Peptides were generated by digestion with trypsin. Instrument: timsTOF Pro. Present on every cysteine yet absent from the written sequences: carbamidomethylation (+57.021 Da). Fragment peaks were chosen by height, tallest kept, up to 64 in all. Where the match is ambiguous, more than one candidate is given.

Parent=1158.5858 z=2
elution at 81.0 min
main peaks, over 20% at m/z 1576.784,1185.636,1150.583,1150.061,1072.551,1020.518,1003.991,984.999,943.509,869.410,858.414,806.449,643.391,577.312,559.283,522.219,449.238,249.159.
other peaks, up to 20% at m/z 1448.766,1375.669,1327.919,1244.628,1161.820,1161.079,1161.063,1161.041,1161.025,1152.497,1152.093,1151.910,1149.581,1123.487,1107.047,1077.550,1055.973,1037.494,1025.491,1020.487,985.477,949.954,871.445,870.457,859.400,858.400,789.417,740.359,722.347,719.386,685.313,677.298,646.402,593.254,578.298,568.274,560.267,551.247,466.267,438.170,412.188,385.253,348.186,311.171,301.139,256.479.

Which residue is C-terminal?
R (arginine).

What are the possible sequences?
YLATQYEYVIEHYQNIIR
Conf.: 0.99

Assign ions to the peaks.
643.391 y5+, 806.449 y6+, 943.509 y7+, 1072.551 y8+, 1185.636 y9+, 1576.784 y12+, 870.457 y13++, 984.999 y15++, 1020.518 y16++, 348.186 b3+, 449.238 b4+, 740.359 b6+, 869.410 b7+, 1244.628 b10+, 789.417 y6-NH3+, 559.283 b5-H2O+, 560.267 b5-NH3+, 722.347 b6-H2O+, 249.159 a2+, 1149.581 precursor-H2O++, 1150.061 precursor-NH3++, 522.219 int. TQYE

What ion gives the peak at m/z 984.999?
Peak m/z 984.999 -> y15++: the last 15 residues (TQYEYVIEHYQNIIR), charge 2+.

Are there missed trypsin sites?
No, none.

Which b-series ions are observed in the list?
b3, b4, b6, b7 and b10.

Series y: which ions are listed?
y5, y6, y7, y8, y9, y12, y13, y15 and y16.